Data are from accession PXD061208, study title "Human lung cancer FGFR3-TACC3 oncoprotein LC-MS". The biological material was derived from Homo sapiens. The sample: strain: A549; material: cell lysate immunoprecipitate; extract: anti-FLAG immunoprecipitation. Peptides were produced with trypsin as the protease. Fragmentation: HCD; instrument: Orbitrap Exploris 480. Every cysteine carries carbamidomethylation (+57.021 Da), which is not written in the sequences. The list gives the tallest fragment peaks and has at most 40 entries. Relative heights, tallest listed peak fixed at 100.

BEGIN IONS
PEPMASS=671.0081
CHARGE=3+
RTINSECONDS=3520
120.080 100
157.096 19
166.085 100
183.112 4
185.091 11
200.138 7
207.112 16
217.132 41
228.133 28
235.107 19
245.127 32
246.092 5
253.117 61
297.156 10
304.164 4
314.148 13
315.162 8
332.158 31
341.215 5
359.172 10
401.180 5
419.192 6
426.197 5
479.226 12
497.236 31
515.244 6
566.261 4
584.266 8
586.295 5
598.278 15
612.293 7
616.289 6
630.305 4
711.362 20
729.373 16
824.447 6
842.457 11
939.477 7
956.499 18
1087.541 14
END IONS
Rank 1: VGASEATLLNMLNISPFSF [99%]
PTMs: none; Molecular formula: C91H143N21O28S; Theoretical neutral mass: 2010.0132 Da; Mass error: -5.3 ppm; Explained intensity: 93%; Cleavages seen: 13 of 18; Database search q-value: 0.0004; Observed mass: 2010.002 Da; Cleavage: one end was not made by the enzyme; Residues whose order the peaks leave open: V1-G2, E5-A6, L12-I14, P16-F17
Annotation: {"y(1)": 166.085, "y(2)": 253.117, "y(4)": 497.236, "y(5)": 584.266, "b(2)": 157.096, "b(3)": 228.133, "b(4)": 315.162, "b(6)": 515.244, "b(7)": 616.289, "b(8)": 729.373, "b(9)": 842.457, "b(10)": 956.499, "b(11)": 1087.541, "y(2)-H2O": 235.107, "y(4)-H2O": 479.226, "y(5)-H2O": 566.261, "b(4)-H2O": 297.156, "b(5)-H2O": 426.197, "b(7)-H2O": 598.278, "b(8)-H2O": 711.362, "b(9)-H2O": 824.447, "b(10)-NH3": 939.477, "a(3)": 200.138, "internal-SP": 185.091, "internal-PF-CO": 217.132, "internal-PF": 245.127, "internal-SPF-H2O": 314.148, "internal-SPF": 332.158, "internal-LLN": 341.215, "internal-LNM": 359.172, "internal-SPFS": 419.192, "imm. F": 120.080}